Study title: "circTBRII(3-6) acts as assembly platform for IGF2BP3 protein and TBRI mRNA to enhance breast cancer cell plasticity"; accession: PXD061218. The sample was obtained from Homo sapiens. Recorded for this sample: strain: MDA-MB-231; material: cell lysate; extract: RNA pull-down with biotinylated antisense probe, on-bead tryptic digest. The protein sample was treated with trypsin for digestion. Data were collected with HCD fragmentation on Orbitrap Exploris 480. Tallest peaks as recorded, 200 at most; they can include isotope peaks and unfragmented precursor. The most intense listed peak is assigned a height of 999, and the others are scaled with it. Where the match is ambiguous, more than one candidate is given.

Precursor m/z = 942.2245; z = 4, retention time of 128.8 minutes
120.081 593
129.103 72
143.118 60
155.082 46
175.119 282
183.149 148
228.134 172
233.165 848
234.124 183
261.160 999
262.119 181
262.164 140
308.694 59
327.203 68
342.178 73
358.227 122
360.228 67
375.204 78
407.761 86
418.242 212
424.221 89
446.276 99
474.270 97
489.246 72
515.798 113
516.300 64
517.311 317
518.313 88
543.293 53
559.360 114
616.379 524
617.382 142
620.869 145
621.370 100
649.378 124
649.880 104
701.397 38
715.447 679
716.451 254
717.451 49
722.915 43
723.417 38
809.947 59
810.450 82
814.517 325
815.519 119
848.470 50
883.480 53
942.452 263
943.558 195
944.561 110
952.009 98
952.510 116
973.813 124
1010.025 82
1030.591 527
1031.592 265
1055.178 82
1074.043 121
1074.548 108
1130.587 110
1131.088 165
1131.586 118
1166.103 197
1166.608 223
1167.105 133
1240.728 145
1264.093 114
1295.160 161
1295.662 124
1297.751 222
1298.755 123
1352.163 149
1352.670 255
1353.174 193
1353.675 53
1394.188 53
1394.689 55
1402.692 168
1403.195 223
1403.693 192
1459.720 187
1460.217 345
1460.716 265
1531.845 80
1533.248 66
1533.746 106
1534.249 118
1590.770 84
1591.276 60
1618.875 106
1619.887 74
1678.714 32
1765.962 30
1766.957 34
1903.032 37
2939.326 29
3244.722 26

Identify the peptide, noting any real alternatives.
LFVGGLNFNTDEQALEDHFSSFGPISEVVVVKDR, 0.99

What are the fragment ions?
120.081 [imm(F)], 155.082 [internal GP], 175.119 [y(1)], 228.134 [internal LN], 233.165 [a(2)], 234.124 [internal NF-CO], 261.160 [b(2)], 262.119 [internal NF], 262.164 [b(2) isotope], 308.694 [y(5)++], 327.203 [internal VGGL], 342.178 [internal GGLN], 358.227 [y(6)++], 360.228 [b(3)], 375.204 [internal LNF], 407.761 [y(7)++], 418.242 [y(3)], 446.276 [a(5)], 474.270 [b(5)], 489.246 [internal LNFN], 515.798 [y(9)++], 516.300 [y(9)++ isotope], 517.311 [y(4)], 518.313 [y(4) isotope], 616.379 [y(5)], 617.382 [y(5) isotope], 620.869 [y(11)++], 621.370 [y(11)++ isotope], 649.378 [y(12)++], 649.880 [y(12)++ isotope], 701.397 [b(7)], 715.447 [y(6)], 716.451 [y(6) isotope], 717.451 [y(6) 2nd isotope], 722.915 [y(13)++], 723.417 [y(13)++ isotope], 809.947 [y(15)++], 810.450 [y(15)++ isotope], 814.517 [y(7)], 815.519 [y(7) isotope], 848.470 [b(8)], 883.480 [y(16)++], 952.009 [y(17)++], 952.510 [y(17)++ isotope], 1030.591 [y(9)], 1031.592 [y(9) isotope], 1074.043 [y(19)++], 1074.548 [y(19)++ isotope], 1130.587 [y(20)++], 1131.088 [y(20)++ isotope], 1131.586 [y(20)++ 2nd isotope], 1166.103 [y(21)++], 1166.608 [y(21)++ isotope], 1167.105 [y(21)++ 2nd isotope], 1240.728 [y(11)], 1297.751 [y(12)], 1298.755 [y(12) isotope], 1352.163 [y(24)++], 1352.670 [y(24)++ isotope], 1353.174 [y(24)++ 2nd isotope], 1353.675 [y(24)++ 3rd isotope], 1394.188 [y(25)-NH3++], 1394.689 [y(25)-NH3++ isotope], 1402.692 [y(25)++], 1403.195 [y(25)++ isotope], 1403.693 [y(25)++ 2nd isotope], 1459.720 [y(26)++], 1460.217 [y(26)++ isotope], 1460.716 [y(26)++ 2nd isotope], 1531.845 [y(14)], 1533.248 [y(27)++], 1533.746 [y(27)++ isotope], 1534.249 [y(27)++ 2nd isotope], 1618.875 [y(15)], 1619.887 [y(15) isotope], 1765.962 [y(16)], 1766.957 [y(16) isotope]

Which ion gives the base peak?
m/z 261.160 is identified as b(2), representing the first 2 residues (LF), charge 1+.

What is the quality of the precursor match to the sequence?
Theory gives m/z 942.2244; the error is then +0.1 ppm.

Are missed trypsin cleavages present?
1; cleavage was missed after K32.